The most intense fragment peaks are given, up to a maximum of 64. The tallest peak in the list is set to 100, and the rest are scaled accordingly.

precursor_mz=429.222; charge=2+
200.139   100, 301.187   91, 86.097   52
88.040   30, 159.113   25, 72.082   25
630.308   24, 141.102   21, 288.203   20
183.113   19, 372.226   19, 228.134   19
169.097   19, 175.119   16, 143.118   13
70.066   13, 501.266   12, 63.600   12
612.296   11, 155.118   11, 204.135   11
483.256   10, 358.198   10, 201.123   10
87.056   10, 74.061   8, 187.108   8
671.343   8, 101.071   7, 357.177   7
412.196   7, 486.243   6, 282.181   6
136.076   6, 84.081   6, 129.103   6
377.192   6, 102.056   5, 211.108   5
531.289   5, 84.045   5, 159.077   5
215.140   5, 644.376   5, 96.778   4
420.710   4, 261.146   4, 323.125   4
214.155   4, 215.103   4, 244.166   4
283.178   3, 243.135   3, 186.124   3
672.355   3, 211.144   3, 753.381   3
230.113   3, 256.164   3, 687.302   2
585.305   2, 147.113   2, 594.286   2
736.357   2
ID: no confident match
Observed mass: 856.429 Da

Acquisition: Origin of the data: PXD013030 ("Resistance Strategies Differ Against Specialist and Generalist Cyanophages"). Recorded for this sample: organism: Synechococcus; treatment: cyanophage infection. Proteins were subjected to digestion with trypsin. Precursors were fragmented using HCD; instrument: Q Exactive.